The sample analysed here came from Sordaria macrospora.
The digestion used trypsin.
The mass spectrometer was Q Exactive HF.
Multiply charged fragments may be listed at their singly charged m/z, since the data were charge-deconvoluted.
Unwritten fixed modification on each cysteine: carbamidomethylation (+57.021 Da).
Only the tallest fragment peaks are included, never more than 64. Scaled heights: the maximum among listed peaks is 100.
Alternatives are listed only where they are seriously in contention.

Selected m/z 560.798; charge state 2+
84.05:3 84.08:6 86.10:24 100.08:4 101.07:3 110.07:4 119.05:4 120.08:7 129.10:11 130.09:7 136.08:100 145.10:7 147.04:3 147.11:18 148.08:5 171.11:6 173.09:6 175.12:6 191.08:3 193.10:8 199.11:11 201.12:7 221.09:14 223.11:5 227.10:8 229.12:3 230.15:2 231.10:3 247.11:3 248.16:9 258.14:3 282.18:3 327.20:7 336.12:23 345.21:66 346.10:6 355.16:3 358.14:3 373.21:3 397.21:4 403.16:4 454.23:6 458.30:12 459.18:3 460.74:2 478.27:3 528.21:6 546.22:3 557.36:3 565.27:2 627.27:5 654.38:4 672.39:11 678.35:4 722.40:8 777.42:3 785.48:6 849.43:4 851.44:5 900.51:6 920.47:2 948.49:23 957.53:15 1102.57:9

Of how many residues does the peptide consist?
Its length is 10 residues.

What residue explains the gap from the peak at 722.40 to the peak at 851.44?
The observed gap, 129.04, agrees with the residue mass of glutamate (E), 129.04.

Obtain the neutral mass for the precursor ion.
The neutral mass is 1119.581 Da, from (m/z − 1.00728) × 2.

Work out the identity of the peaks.
y1 (147.11), y4 (478.27), y6 (722.40), y7 (851.44), y8 (948.49), b2 (173.09), y1-H2O (129.10), y1-NH3 (130.09), a2 (145.10), imm(E-H2O) (84.05), imm(K-NH3) (84.08), imm(L/I) (86.10)

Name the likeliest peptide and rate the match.
ATPEMISMIK
Confidence: 90%